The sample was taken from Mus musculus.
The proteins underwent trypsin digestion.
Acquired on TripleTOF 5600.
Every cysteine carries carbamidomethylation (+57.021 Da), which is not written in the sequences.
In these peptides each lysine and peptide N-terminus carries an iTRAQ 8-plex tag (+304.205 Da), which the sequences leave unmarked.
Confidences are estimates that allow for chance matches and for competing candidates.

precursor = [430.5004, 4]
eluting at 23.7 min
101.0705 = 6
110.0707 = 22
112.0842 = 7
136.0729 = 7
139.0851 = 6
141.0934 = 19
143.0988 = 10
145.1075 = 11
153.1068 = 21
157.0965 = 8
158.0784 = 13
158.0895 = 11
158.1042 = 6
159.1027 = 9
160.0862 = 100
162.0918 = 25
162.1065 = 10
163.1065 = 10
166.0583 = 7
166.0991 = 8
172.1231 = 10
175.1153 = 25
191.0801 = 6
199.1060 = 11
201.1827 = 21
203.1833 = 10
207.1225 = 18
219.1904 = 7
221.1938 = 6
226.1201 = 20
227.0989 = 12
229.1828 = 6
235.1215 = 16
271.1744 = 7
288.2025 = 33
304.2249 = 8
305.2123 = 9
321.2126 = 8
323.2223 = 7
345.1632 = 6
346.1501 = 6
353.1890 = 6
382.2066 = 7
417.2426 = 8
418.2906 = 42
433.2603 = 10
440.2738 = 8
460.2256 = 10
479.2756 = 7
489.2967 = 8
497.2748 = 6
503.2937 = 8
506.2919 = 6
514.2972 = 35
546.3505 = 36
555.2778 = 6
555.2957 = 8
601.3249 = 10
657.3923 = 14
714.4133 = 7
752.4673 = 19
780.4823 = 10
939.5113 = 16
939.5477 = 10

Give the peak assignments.
288.2025: y2 +IR | 417.2426: y3 +E | 514.2972: y4 +P | 601.3249: y5 +S | 714.4133: y6 +L | 939.5113: y8 +PQ | 418.2906: b1 +L | 546.3505: b2 +Q | 780.4823: b4 +PH | 503.2937: b6 2+ +PQ | 158.0895: y1-NH3 | 271.1744: y2-NH3 | 497.2748: y4-NH3 | 752.4673: a4 | 460.2256: int(QPHP) | 101.0705: imm. Q | 110.0707: imm. H | 305.2123: intact tag

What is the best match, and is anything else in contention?
LQPHPQLSPEIR, 99%

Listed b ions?
b1, b2, b4 and b6.

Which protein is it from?
Bystin (Bysl, O54825), residues 406 to 417.

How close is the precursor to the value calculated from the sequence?
By calculation the m/z is 430.5018, which means an error of -3.3 ppm.